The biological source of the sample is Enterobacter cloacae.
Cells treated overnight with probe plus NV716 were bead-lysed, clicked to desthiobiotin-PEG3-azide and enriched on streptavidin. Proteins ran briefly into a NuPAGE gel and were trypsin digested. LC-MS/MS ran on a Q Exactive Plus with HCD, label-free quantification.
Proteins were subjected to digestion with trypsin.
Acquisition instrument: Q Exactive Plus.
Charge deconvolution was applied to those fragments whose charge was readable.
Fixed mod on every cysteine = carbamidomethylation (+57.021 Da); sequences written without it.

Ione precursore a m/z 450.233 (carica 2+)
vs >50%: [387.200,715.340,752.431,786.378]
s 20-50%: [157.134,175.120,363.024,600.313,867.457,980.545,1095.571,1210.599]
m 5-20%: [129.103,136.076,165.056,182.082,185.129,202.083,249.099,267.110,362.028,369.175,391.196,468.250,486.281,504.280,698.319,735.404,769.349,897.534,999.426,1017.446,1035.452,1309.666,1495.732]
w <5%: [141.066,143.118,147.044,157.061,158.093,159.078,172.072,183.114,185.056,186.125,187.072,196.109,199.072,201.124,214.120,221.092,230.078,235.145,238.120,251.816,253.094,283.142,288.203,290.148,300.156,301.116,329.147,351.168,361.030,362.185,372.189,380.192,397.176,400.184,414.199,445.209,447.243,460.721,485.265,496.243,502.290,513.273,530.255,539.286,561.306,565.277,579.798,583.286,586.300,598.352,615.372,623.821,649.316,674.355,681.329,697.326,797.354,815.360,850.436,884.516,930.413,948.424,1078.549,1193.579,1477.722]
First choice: LADNVPDR
Estimated probability: 99%
Close rivals: none
PTMs: none
Molecular formula: C37H62N12O14
Intensity explained: 45%
Measured neutral mass: 898.451 Da
Ion assignments: 157.13 a2, 158.09 y1-NH3, 159.08 AD-CO internal, 175.12 y1, 185.13 b2, 186.13 NV-CO internal, 187.07 AD internal, 202.08 DN-CO internal, 214.12 NV internal, 230.08 DN internal, 290.15 y2, 300.16 b3, 301.12 ADN internal, 329.15 DNV internal, 387.20 y3, 397.18 b4-NH3, 400.18 ADNV internal, 414.20 b4, 496.24 b5-NH3, 513.27 b5, 583.29 y5-NH3, 600.31 y5, 697.33 y6-H2O, 698.32 y6-NH3, 715.34 y6, 769.35 y7-NH3, 786.38 y7